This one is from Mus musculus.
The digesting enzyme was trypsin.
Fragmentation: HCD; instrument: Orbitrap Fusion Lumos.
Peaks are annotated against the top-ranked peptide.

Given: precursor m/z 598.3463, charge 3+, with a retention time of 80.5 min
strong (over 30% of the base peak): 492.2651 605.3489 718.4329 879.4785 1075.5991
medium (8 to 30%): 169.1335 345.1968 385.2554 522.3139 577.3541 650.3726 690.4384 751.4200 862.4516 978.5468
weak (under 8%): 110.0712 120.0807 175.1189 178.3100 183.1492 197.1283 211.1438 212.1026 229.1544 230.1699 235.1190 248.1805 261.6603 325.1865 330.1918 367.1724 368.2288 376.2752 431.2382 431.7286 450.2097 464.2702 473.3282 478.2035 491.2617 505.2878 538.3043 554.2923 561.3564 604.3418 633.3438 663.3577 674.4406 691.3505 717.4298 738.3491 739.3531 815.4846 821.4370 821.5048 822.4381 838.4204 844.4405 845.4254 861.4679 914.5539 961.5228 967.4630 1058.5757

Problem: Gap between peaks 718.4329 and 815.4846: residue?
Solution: Here the gap is 97.0517, a match for proline (P) with its residue mass of 97.0528.

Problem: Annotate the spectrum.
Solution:
175.1189  y1 +R
385.2554  y3 +PI
522.3139  y4 +H
261.6603  y4++
650.3726  y5 +Q
751.4200  y6 +T
879.4785  y7 +Q
978.5468  y8 +V
1075.5991  y9 +P
538.3043  y9++
345.1968  b1 +[+229.1629]-D
492.2651  b2 +F
605.3489  b3 +L
718.4329  b4 +I
815.4846  b5 +P
914.5539  b6 +V
368.2288  y3-NH3
505.2878  y4-NH3
633.3438  y5-NH3
861.4679  y7-H2O
862.4516  y7-NH3
431.2382  y7-H2O++
431.7286  y7-NH3++
961.5228  y8-NH3
1058.5757  y9-NH3
464.2702  a2
577.3541  a3
690.4384  a4
169.1335  int. PV-CO
183.1492  int. IP-CO
197.1283  int. PV
211.1438  int. IP
235.1190  int. HP
325.1865  int. PVQ
367.1724  int. TQH
554.2923  int. PVQTQ
691.3505  int. PVQTQH
110.0712  immonium H
120.0807  immonium F
230.1699  whole tag

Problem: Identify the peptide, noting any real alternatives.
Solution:
1) [+229.1629]-DFLIPVQTQHPIR | 0.99

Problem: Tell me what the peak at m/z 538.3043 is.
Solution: Ion y9++ is the peak at m/z 538.3043: the last 9 residues (PVQTQHPIR), charge 2+.

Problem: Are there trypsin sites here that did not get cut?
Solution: There are none.